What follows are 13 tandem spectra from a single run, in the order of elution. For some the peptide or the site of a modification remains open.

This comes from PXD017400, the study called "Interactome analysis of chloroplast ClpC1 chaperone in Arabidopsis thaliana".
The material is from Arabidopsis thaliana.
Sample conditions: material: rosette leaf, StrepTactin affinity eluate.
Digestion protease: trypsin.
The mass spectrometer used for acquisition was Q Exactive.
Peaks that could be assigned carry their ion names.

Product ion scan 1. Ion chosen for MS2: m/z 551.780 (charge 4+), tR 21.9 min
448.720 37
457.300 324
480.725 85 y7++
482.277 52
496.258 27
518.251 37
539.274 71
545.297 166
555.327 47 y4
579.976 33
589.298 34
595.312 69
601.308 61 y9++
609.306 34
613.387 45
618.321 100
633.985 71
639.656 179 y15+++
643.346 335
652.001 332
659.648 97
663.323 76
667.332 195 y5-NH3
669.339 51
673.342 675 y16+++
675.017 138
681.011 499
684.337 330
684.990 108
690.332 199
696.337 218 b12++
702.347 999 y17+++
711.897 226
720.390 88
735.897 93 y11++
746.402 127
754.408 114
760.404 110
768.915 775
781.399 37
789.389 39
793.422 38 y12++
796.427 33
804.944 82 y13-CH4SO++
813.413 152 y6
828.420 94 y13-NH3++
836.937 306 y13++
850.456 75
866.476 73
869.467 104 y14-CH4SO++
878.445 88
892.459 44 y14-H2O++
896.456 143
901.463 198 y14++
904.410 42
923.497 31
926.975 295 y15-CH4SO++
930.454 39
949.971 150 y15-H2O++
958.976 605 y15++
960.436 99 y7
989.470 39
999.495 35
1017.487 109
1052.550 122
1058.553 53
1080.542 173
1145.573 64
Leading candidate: VSTDESDRLLKM(+15.99)EETLH(+57.02)K, probability 50%; or VSTDESDRLLKM(+15.99)EETLHK(+57.02), probability 15%; or VSTDESDRLLKM(+15.99)E(+57.02)ETLHK, probability 5%
The site of the modification is ambiguous.

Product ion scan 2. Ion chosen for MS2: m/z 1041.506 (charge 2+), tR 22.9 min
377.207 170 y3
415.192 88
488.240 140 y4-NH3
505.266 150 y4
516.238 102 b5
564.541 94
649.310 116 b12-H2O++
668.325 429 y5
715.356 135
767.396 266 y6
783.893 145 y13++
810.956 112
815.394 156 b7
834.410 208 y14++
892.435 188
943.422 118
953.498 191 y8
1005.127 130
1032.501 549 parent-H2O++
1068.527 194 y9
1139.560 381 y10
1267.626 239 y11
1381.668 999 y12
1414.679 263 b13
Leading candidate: DAIDTK(+57.02)NQADSVVYQTEK, probability 75%

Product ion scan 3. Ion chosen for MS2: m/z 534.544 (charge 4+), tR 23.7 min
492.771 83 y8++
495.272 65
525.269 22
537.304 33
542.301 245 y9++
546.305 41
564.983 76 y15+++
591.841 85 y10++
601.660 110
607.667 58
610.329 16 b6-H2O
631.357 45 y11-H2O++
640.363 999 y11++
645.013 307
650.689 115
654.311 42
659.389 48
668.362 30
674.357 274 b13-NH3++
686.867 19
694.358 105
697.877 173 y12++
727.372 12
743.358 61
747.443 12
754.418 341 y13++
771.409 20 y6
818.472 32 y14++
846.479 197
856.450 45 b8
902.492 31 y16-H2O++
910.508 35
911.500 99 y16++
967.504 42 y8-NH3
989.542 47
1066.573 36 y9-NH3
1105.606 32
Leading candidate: LAEEGKLDPVVGRQPQ(+0.98)IER, probability 50%; or LAEEGKLDPVVGRQ(+0.98)PQIER, probability 45%
The site of the modification is ambiguous.

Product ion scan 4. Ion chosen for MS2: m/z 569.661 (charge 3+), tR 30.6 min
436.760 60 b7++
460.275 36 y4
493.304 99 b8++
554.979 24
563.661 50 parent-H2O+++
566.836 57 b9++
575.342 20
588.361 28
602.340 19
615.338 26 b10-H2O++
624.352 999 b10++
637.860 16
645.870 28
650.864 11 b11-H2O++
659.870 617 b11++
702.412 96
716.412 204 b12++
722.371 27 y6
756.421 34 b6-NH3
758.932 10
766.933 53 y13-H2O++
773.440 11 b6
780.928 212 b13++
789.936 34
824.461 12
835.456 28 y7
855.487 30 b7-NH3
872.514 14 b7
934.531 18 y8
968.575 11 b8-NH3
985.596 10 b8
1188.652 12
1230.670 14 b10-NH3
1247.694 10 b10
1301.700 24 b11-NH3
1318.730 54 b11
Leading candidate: RRPYTVVLFDAIEK, probability 75%

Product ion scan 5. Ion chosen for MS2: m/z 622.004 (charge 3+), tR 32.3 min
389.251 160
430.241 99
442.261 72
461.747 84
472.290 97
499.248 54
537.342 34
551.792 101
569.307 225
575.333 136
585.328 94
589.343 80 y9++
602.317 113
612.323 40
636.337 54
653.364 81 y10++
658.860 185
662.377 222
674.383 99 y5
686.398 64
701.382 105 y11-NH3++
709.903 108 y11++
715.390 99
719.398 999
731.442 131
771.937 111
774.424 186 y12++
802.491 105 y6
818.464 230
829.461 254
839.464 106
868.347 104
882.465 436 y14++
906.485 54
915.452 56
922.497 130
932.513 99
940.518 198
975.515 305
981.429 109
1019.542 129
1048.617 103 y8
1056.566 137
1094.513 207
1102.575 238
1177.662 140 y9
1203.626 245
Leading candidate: VSEELQEFVKEELRK selected as M+1, probability 99%
Order not shown by the fragments: S2-E3, F8-V9, E11-K15

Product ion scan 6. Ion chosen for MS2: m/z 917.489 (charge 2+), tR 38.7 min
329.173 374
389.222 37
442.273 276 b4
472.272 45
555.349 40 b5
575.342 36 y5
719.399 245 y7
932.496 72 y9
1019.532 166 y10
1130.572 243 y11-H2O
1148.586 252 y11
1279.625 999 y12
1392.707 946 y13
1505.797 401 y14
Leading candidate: NTLLIMT(+27.99)SNVGSSVIEK, probability 85%
Order not shown by the fragments: N1-L3, N9-V10, G11-S12, S13-K17

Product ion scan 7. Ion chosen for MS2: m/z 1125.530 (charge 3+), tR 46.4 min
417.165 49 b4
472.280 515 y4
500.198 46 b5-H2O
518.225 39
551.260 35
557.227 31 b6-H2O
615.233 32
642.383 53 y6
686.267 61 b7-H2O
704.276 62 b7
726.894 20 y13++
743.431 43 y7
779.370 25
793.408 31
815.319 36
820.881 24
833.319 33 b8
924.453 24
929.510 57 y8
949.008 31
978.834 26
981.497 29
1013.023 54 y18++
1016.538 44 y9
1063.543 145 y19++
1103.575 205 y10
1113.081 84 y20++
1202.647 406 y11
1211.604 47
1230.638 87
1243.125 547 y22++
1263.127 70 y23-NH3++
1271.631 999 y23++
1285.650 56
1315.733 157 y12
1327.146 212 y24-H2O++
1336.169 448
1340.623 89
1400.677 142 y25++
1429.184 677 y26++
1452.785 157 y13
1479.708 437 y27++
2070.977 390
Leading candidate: AESETGEEGP(+15.99)M(+15.99)VTESDIQHIVSSWTGIPVEK, probability 90%
From protein: Chaperone protein ClpC1, chloroplastic (CLPC1, Q9FI56)
Location: 560-590
Order not shown by the fragments: A1-E4, P10-M11, E14-Q18, G26-I27, P28-K31

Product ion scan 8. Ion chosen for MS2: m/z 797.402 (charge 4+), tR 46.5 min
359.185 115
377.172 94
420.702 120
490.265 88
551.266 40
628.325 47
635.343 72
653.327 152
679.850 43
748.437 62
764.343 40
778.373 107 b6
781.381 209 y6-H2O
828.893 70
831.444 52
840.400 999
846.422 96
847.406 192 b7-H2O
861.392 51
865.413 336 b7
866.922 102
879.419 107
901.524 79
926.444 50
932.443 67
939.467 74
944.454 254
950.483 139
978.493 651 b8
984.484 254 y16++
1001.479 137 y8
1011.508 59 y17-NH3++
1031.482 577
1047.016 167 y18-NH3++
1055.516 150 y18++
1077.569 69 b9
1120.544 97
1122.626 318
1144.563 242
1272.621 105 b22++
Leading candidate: LRYTDESLVAAAQLSYQYISDRFLPDK with an aluminium ion in place of three protons (+23.958 Da) (unlocalised), probability 40%

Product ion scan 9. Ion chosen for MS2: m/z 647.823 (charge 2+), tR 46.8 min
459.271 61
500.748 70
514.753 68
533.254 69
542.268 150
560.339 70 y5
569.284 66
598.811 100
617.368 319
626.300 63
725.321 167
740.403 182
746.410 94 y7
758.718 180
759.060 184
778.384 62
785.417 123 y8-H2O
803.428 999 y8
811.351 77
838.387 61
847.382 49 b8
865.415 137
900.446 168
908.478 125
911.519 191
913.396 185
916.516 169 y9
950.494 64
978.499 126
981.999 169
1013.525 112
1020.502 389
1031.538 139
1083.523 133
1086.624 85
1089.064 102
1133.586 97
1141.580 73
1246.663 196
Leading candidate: EM(+15.99)TLGDALTQAK selected as M+1, probability 80%

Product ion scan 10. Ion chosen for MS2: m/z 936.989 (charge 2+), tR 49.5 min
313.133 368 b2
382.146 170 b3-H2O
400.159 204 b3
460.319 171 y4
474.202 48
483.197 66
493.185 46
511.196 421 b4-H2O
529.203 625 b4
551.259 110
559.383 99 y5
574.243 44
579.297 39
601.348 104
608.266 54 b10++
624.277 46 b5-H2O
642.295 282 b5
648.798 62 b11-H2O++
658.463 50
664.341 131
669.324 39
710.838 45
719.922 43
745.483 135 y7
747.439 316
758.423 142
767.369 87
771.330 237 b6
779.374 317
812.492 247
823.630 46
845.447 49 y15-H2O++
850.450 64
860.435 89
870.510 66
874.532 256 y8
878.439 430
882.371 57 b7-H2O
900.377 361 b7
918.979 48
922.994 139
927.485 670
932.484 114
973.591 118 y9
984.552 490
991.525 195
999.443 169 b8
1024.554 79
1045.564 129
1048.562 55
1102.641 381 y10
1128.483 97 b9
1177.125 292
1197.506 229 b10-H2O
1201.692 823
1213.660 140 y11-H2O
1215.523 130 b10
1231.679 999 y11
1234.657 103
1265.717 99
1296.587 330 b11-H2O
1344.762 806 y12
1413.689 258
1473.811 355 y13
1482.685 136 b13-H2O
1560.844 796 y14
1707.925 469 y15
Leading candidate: (+27.99)-HFSEIEEVESVVSLLK, probability 90%
Order not shown by the fragments: S13-K16

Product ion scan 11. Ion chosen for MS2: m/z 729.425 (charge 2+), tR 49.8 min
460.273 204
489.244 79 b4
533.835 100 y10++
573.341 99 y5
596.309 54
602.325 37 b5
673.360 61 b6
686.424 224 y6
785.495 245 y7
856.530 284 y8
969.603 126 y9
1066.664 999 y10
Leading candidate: (+27.99)-TVYPLAVILSPTR, probability 75%; or T(+27.99)VYPLAVILSPTR, probability 10%
The site of the modification is ambiguous.

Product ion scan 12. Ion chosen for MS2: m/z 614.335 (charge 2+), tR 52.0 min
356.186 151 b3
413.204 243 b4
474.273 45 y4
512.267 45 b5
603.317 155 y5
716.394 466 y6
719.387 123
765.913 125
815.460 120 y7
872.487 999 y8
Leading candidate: (+27.99)-DLVGVLEDAIR, probability 90%
Order not shown by the fragments: D1-V3, D8-R11

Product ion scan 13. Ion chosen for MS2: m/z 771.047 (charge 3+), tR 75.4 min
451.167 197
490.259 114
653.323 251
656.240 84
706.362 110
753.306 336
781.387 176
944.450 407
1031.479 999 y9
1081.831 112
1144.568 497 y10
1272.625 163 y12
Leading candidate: FHNTGPSSIPGAIVM(+15.99)SIEDGHK selected as M+1, probability 55%